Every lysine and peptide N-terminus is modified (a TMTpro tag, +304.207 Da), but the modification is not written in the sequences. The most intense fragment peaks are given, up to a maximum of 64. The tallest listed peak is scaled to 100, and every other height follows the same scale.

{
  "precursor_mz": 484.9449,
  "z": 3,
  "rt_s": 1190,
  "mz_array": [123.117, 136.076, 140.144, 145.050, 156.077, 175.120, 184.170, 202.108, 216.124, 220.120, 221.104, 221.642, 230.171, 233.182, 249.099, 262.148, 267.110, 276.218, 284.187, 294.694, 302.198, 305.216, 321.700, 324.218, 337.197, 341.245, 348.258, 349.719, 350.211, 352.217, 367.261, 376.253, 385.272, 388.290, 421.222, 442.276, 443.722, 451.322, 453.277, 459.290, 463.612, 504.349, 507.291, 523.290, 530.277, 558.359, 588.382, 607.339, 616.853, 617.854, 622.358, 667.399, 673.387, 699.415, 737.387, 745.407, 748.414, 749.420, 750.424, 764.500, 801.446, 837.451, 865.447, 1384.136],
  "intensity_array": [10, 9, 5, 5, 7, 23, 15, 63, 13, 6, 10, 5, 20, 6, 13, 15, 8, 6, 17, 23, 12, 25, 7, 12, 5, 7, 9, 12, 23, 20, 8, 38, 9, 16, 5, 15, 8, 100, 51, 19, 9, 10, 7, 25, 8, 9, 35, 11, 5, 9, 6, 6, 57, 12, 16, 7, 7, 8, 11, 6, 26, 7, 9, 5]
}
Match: AM[Oxidation]VDQHK
Conf.: 0.99
Modifications: oxidation on M2
Molecular formula: C50[13C]14H107N13[15N]4O18S
Theoretical neutral mass: 1451.8052 Da
Matched intensity: 45%
Bond coverage: 6 of 6
Protein: Glycine dehydrogenase (decarboxylating), mitochondrial (Gldc, Q91W43)
Position in protein: 688-694
Organism: Mus musculus
Measured neutral mass: 1451.813 Da
Marked peaks: 294.694 y2++, 305.216 cleaved tag, 348.258 a1, 350.211 y3-NH3++, 376.253 b1, 451.322 y1, 459.290 b2-CH4SO, 463.612 prec-CH4SO+++, 523.290 b2, 558.359 b3-CH4SO, 588.382 y2, 622.358 b3, 673.387 b4-CH4SO, 699.415 y3-NH3, 737.387 b4, 801.446 b5-CH4SO, 837.451 a5, 865.447 b5

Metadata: The sample was sourced from Mus musculus. Conditions of this sample: run type: fraction series; material: hippocampus; fraction: 40. Protein digestion was performed with trypsin. Acquisition: HCD on Orbitrap Exploris 480.